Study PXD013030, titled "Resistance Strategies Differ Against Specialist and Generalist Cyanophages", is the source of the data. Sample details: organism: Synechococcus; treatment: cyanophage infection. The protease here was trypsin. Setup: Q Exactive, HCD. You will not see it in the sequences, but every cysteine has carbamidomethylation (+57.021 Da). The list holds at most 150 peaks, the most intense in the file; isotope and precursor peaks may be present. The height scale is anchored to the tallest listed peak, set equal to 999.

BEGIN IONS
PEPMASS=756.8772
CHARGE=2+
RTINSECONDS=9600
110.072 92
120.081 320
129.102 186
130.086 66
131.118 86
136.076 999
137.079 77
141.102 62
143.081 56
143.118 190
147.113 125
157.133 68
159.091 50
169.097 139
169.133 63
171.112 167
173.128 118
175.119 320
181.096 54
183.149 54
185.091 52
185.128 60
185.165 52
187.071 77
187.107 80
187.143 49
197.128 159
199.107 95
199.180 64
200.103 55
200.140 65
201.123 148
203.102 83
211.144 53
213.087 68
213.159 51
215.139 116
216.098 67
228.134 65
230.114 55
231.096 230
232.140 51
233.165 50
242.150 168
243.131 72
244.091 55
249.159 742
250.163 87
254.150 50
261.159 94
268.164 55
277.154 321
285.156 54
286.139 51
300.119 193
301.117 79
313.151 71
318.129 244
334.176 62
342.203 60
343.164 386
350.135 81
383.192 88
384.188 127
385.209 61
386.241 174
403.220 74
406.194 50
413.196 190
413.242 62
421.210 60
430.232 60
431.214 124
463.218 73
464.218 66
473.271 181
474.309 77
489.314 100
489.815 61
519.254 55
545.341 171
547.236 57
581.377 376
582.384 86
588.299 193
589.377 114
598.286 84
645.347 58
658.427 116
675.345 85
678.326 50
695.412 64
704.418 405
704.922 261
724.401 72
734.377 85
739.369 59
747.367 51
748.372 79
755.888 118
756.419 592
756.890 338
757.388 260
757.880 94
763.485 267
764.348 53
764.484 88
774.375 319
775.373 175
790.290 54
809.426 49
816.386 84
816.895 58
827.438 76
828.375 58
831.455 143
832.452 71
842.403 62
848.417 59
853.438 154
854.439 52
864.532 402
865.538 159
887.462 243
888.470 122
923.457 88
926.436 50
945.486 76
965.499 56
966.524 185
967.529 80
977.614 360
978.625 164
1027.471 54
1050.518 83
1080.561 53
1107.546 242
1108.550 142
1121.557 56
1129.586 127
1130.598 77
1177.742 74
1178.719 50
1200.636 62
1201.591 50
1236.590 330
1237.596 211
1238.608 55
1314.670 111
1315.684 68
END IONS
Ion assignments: y1 +K = 147.113, y4 +PAA = 386.241, y5 +S = 473.271, y6 +D = 588.299, y7 +W = 774.375, y8 +L = 887.462, y9 +Y = 1050.518, y10 +G = 1107.546, y11 +E = 1236.590, y12 2+ +L = 675.345, b2 +YL = 277.154, b3 +E = 406.194, b4 +G = 463.218, b6 +YL = 739.369, y1-H2O = 129.102, y1-NH3 = 130.086, y2-H2O = 200.140, y2-NH3 = 201.123, y6-NH3 2+ = 286.139, a2 = 249.159, int(DSP) = 300.119, int(GYL) = 334.176, int(EGY) = 350.135, imm(Y) = 136.076, imm(W) = 159.091, imm(Y) isotope = 137.079, a2 isotope = 250.163, y7 isotope = 775.373, y8 isotope = 888.470, y10 isotope = 1108.550, y11 isotope = 1237.596, y11 2nd isotope = 1238.608
Candidates:
- YLEGYLWDSPAAK 0.90
Molecular formula: C72H101N15O21
Mass error: +6.7 ppm
Intensity explained: 31%
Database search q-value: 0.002
Stretches of unproven order: P10-A12